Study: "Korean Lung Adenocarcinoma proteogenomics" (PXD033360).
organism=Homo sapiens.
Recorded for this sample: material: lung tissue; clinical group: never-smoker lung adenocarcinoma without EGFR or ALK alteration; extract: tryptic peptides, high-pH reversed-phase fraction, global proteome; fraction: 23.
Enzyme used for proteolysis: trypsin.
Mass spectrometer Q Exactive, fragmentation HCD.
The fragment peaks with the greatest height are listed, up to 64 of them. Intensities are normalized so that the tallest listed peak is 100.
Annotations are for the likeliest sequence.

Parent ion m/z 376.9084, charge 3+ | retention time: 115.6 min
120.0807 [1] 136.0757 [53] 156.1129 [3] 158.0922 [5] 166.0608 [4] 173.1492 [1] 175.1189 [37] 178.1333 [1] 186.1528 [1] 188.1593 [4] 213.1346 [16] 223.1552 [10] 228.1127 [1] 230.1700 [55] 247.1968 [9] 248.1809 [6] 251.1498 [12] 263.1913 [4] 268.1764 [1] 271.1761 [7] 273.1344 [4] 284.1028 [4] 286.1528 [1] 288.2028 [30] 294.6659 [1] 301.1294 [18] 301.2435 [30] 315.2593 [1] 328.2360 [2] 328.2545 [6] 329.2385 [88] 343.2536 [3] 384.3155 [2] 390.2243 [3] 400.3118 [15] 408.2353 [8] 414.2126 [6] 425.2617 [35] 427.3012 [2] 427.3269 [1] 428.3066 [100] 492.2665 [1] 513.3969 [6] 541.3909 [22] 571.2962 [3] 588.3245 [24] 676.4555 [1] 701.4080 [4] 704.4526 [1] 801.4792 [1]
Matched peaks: [(175.1189, "y1+ +R"), (288.2028, "y2+ +L"), (425.2617, "y3+ +H"), (213.1346, "y3++"), (588.3245, "y4+ +Y"), (294.6659, "y4++"), (701.4080, "y5+ +I"), (329.2385, "b1+ +[TMT6plex]-V"), (428.3066, "b2+ +V"), (541.3909, "b3+ +I"), (704.4526, "b4+ +Y"), (158.0922, "y1-NH3+"), (271.1761, "y2-NH3+"), (408.2353, "y3-NH3+"), (571.2962, "y4-NH3+"), (286.1528, "y4-NH3++"), (301.2435, "a1+"), (400.3118, "a2+"), (513.3969, "a3+"), (676.4555, "a4+"), (223.1552, "int(HL-CO)"), (251.1498, "int(HL)"), (273.1344, "int(YH-CO)"), (301.1294, "int(YH)"), (414.2126, "int(IYH)"), (136.0757, "immonium Y"), (230.1700, "whole tag")]
Top candidate: [TMT6plex]-VVIYHLR
Assignment confidence: 0.99
PTMs: a TMT 6/10/11-plex tag on the N-terminus | Theoretical neutral mass: 1127.7018 Da | Error: +1.4 ppm | Intensity explained: 90% | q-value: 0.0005 | Protein match: Nuclear receptor 2C2-associated protein (NR2C2AP, Q86WQ0) | Residues: 127-133 | Residues whose order the peaks leave open: none